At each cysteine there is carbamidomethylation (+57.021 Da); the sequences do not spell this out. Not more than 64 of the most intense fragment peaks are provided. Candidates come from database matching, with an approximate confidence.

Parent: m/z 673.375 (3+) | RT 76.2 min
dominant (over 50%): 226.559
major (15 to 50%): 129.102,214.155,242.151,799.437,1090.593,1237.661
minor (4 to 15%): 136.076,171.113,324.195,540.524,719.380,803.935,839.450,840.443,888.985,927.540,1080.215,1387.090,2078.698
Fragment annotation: y7 at 799.437; y8 +K at 927.540; y9 +Y at 1090.593; y10 +F at 1237.661; y14²⁺ at 803.935; y15²⁺ +A at 839.450; y16²⁺ +V at 888.985; b2 +QI at 242.151; b3-NH3 at 324.195; a2 at 214.155; int VA at 171.113; imm. Y at 136.076
Candidates:
  QIVAGIAQFYKPEELVGR [90%]
PTMs: none
Chemical formula: C93H148N24O26
Calculated monoisotopic mass: 2017.0997 Da
Matched intensity: 51%
Precursor neutral mass: 2017.103 Da
Order taken from the database: Q1-I2, G5-Q8, P12-R18

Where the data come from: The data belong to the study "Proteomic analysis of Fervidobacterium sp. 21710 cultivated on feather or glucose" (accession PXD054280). Conditions of this sample: organism: Fervidobacterium sp; strain: DSM 21710; genome: CP126500. For digestion, trypsin was used. Run on Orbitrap Exploris 480.